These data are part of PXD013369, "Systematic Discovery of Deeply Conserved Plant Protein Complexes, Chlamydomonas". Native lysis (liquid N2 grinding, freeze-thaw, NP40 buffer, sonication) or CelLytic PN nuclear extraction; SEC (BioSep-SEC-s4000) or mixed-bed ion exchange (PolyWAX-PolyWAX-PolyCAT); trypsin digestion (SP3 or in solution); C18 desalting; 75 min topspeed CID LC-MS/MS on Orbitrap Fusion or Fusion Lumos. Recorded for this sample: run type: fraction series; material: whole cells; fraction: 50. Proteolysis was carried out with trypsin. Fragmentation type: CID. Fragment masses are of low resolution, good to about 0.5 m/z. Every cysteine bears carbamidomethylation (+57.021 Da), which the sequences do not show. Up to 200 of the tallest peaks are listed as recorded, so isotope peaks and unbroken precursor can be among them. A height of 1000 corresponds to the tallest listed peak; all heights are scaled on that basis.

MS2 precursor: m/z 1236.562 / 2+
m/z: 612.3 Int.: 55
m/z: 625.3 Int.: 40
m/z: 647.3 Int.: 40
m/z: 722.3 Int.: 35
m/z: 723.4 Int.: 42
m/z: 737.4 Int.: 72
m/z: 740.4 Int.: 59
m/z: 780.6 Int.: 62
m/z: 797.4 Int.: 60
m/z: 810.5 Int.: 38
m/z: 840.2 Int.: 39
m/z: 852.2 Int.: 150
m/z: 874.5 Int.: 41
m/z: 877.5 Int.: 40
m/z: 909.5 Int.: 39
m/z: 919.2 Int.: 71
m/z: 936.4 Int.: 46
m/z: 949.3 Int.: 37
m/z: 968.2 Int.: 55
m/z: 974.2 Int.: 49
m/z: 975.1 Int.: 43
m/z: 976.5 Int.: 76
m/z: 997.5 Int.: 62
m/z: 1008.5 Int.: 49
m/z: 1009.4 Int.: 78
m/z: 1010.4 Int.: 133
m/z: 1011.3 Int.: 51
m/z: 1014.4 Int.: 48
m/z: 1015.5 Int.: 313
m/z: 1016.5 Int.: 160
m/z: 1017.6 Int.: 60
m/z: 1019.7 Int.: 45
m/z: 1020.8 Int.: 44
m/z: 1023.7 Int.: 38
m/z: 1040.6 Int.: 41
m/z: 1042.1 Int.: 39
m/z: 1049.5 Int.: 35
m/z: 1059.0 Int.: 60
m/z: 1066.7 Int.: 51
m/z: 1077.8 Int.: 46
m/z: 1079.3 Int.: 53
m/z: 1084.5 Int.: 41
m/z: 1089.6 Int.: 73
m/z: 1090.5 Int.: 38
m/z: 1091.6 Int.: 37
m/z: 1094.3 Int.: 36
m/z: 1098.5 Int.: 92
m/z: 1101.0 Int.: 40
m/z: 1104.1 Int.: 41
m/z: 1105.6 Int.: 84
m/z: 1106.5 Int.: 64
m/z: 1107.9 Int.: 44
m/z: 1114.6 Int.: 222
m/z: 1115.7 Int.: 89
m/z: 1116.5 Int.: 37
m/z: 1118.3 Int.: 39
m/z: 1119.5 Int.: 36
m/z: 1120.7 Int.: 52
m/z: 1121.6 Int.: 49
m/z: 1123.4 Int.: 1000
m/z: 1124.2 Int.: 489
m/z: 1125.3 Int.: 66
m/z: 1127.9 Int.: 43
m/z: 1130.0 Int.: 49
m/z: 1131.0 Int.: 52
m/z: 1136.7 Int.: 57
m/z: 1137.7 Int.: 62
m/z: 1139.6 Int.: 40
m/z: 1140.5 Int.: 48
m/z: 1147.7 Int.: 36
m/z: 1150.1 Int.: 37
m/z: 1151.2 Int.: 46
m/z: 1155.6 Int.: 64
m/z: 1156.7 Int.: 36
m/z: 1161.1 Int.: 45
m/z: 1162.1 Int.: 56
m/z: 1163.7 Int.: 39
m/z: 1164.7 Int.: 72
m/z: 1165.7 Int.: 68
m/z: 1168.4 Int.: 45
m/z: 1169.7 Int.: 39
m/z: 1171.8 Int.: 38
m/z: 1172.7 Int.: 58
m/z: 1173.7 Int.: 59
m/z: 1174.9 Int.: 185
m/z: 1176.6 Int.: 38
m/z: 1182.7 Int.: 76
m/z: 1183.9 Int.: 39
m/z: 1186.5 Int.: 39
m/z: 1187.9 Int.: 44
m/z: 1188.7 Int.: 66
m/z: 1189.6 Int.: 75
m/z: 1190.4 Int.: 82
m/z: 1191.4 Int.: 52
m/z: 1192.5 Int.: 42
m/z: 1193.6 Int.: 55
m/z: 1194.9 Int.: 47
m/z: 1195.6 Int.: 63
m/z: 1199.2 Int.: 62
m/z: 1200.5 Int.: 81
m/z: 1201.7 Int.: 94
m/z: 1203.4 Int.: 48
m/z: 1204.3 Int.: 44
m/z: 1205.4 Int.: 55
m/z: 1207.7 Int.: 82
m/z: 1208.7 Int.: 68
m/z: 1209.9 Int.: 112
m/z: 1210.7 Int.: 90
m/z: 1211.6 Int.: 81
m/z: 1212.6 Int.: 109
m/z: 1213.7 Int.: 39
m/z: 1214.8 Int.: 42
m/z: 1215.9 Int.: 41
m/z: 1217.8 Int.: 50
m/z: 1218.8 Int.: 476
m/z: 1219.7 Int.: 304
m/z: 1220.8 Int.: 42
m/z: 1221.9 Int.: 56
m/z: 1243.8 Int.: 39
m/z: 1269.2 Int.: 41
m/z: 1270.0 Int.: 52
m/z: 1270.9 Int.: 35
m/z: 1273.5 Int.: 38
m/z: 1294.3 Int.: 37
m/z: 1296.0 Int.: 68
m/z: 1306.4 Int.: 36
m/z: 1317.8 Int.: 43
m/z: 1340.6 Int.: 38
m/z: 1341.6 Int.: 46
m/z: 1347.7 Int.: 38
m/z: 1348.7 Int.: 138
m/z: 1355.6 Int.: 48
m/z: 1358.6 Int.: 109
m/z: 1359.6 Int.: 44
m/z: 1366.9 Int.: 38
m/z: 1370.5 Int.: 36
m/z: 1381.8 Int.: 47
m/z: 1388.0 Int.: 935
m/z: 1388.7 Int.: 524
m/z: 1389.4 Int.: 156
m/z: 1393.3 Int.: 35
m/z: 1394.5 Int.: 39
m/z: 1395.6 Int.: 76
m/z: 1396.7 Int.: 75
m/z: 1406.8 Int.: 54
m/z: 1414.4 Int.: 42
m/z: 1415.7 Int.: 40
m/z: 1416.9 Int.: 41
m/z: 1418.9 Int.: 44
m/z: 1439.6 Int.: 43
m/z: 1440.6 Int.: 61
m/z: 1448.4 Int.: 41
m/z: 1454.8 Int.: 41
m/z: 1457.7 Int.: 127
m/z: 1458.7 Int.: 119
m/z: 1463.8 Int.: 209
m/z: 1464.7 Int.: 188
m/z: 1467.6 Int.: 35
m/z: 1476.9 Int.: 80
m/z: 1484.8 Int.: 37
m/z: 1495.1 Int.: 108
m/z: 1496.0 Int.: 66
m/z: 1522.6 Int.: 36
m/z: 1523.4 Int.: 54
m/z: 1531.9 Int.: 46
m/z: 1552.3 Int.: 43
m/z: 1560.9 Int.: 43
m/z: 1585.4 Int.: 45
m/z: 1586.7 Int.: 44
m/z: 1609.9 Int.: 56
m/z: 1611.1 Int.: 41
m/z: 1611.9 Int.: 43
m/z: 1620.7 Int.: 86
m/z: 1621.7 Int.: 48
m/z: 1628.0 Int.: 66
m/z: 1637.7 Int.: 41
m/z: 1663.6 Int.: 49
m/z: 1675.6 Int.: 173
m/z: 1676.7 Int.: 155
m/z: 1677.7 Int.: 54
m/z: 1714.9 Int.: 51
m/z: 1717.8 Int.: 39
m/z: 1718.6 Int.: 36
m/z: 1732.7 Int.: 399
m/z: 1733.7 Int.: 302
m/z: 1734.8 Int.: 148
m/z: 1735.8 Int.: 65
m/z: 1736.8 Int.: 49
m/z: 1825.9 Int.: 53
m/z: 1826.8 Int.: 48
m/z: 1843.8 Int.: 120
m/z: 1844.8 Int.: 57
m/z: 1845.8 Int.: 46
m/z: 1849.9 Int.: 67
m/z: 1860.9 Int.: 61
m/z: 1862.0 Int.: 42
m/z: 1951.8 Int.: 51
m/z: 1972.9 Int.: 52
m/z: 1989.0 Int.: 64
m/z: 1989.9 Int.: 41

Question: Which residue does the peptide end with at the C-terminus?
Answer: That is lysine (K).

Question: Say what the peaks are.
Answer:
612.3  b5
722.3  b6-H2O
737.4  y6
740.4  b6
797.4  b7
852.2  y7
877.5  b8-NH3
1009.4  b9
1015.5  y8
1016.5  y8 iso1
1114.6  y9
1115.7  y9 iso1
1123.4  y19^2
1212.6  b11-NH3
1213.7  b11-NH3 iso1
1340.6  b12-H2O
1341.6  b12-NH3
1358.6  b12
1359.6  b12 iso1
1457.7  b13
1458.7  b13 iso1
1463.8  y12
1464.7  y12 iso1
1620.7  b14
1621.7  b14 iso1
1675.6  y14
1676.7  y14 iso1
1732.7  y15
1733.7  y15 iso1
1843.8  y16-NH3
1844.8  y16-NH3 iso1
1849.9  b16

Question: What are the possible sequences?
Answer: VQQQQQGPDGYEVYDNTMMLK
P(correct): 99%

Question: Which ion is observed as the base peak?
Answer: At m/z 1123.4: y19^2, corresponding to the last 19 residues (QQQQGPDGYEVYDNTMMLK), charge 2+.

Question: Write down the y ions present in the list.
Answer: y6, y7, y8, y9, y12, y14, y15 and y19.